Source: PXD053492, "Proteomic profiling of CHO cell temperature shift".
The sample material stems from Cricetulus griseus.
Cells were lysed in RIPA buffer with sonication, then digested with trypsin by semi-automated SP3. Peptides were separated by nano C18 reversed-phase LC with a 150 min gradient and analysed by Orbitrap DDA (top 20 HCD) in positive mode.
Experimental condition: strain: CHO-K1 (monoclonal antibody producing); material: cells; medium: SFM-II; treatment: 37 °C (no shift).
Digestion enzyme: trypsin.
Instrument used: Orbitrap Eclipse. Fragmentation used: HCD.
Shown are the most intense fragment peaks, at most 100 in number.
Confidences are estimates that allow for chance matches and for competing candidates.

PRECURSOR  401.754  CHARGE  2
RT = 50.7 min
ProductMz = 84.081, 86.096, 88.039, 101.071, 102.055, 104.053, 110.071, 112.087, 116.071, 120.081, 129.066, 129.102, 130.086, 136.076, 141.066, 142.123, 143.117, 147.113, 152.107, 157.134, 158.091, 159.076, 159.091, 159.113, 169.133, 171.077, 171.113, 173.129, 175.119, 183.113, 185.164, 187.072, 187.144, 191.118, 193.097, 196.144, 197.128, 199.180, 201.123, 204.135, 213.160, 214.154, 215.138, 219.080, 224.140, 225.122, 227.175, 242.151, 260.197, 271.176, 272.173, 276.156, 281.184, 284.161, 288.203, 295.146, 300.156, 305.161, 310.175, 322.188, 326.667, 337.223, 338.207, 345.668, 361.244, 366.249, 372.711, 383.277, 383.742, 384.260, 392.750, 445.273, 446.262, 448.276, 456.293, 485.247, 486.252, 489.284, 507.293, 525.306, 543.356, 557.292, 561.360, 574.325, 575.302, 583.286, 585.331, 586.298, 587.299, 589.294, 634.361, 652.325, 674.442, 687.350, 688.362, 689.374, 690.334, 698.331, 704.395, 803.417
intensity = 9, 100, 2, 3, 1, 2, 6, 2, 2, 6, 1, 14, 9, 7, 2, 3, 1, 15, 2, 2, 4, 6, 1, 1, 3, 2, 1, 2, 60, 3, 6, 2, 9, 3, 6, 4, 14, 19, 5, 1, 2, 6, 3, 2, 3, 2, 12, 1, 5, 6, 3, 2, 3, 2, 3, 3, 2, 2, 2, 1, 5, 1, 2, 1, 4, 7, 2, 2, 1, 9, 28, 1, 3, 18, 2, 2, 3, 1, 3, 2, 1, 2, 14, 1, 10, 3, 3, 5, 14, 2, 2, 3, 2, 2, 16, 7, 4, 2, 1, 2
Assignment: QLLSTLK, 99%
Explained intensity: 40%
Cleavages seen: 6 of 6
Neutral mass: 801.493 Da
Identified fragments:
147.113	y1+
260.197	y2+
361.244	y3+
448.276	y4+
561.360	y5+
281.184	y5++
674.442	y6+
242.151	b2+
129.102	y1-H2O+
130.086	y1-NH3+
224.140	b2-H2O+
225.122	b2-NH3+
337.223	b3-H2O+
338.207	b3-NH3+
525.306	b5-H2O+
101.071	a1+
214.154	a2+
392.750	parent-H2O++
84.081	Imm-K-NH3
86.096	Imm-L/I